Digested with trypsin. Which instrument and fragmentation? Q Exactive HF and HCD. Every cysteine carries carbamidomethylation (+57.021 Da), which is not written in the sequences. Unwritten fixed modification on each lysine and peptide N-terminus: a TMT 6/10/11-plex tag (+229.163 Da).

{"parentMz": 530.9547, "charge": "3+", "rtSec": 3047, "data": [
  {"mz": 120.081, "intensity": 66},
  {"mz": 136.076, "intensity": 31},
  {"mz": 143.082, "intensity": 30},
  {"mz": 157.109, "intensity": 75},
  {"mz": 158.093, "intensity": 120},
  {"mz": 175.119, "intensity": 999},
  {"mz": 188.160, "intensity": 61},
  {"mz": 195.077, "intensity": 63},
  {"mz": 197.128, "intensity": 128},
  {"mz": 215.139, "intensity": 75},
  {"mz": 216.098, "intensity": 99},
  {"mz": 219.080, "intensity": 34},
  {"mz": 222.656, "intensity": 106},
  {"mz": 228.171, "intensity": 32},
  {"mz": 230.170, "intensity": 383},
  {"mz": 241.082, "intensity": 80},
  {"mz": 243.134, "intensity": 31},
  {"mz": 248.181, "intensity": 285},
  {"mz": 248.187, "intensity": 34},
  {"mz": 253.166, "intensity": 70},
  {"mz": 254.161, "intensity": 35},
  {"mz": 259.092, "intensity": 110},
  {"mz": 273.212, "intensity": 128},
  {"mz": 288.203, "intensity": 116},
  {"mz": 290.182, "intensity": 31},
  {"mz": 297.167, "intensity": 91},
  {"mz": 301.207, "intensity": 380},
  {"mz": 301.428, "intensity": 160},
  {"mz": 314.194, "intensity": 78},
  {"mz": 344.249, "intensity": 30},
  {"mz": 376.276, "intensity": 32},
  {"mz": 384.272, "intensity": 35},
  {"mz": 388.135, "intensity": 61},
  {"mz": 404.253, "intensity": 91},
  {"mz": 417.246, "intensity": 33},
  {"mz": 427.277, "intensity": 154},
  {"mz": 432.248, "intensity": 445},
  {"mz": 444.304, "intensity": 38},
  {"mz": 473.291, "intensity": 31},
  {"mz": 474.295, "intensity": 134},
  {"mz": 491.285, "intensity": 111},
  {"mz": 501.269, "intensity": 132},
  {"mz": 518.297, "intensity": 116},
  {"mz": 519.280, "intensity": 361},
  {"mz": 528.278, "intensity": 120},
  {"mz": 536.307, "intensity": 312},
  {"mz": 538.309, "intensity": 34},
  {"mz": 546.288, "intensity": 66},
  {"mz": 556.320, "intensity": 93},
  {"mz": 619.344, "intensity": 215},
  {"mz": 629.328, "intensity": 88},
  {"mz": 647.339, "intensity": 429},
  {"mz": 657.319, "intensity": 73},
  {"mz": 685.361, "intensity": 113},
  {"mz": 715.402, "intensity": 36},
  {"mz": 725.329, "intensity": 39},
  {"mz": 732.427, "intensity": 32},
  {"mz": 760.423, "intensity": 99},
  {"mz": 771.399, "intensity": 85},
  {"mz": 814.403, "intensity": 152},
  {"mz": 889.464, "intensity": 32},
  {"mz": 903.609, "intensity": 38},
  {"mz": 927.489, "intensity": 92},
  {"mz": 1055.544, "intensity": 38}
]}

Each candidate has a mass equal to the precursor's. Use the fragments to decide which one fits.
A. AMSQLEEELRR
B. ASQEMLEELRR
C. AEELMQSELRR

A, that is, AMSQLEEELRR. Matched b and y ions by option: 9 for A, 5 for B and 4 for C.

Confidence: 99%
Annotation: 175.119 = y1, 432.248 = b2, 647.339 = b4, 230.170 = intact tag, 301.207 = b1, 519.280 = b3, 619.344 = a4, 427.277 = y3-NH3, 814.403 = y6-NH3, 501.269 = b3-H2O, 273.212 = a1, 158.093 = y1-NH3, 528.278 = y8-NH3++, 685.361 = y5-NH3, 491.285 = a3, 259.092 = internal EE, 222.656 = y3++, 760.423 = b5, 216.098 = internal SQ, 556.320 = y4-NH3, 927.489 = y7-NH3, 404.253 = a2, 629.328 = b4-H2O, 241.082 = internal EE-H2O, 314.194 = y2-NH3, 157.109 = y1-H2O, 215.139 = internal LE-CO, 388.135 = internal EEE, 444.304 = y3, 1055.544 = y8-NH3, 219.080 = internal MS, 732.427 = a5, 889.464 = b6, 243.134 = internal LE